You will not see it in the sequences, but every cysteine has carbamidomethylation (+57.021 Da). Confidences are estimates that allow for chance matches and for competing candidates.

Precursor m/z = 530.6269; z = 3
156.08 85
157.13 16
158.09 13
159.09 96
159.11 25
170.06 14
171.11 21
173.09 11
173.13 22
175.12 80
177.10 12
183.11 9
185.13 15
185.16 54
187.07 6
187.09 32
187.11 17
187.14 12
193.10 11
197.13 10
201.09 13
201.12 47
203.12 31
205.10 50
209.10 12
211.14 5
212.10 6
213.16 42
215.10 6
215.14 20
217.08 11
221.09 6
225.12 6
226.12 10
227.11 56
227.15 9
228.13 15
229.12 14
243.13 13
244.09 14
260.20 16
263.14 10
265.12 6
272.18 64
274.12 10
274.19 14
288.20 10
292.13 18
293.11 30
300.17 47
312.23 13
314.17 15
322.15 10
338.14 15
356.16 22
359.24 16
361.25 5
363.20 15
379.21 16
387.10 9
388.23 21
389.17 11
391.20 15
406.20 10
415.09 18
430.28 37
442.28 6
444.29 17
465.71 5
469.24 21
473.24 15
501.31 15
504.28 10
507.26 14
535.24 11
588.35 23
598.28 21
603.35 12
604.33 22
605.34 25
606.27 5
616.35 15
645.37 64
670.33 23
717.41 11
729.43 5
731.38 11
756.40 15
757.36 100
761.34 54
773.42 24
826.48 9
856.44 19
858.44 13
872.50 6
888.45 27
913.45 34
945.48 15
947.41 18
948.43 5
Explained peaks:
m/z 175.12: y(1) +R
m/z 274.19: y(2) +V
m/z 444.29: y(4) +GI
m/z 588.35: y(6) +GS
m/z 645.37: y(7) +G
m/z 773.42: y(8) +Q
m/z 888.45: y(9) +D
m/z 213.16: b(2) +LV
m/z 312.23: b(3) +V
m/z 603.35: b(6) +AGY
m/z 158.09: y(1)-NH3
m/z 756.40: y(8)-NH3
m/z 185.16: a(2)
Interpretation: LVVAGYVDQGGSGIVR 0.99
Mods: none
Precursor error: +1.0 ppm
Backbone bonds with an ion: 10 of 15
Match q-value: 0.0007
Protein: Branched-chain amino acid ABC transporter, periplasmic substrate-binding protein (SPO1939, Q5LS31)
Location: 225-240
Probably mixed in: LPAHSDYADWAALR, 3+, precursor 529.26. Ions: b(2) 211.14, y(2) 288.20, y(3) 359.24, y(4) 430.28, y(5) 616.35, y(6) 731.38

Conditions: The study's record names Alteromonas macleodii and Ruegeria pomeroyi DSS-3. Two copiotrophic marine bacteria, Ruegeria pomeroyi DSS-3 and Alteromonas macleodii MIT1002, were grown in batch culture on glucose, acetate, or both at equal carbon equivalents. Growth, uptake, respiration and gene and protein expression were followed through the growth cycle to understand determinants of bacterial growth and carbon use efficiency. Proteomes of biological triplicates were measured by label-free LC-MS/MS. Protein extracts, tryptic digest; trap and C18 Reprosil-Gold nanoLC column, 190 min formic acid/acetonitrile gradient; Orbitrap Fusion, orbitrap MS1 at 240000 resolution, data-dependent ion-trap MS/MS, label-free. Sample conditions: strain: DSS-3; material: cells; medium: acetate. The protease used was trypsin. Instrument | Orbitrap Fusion.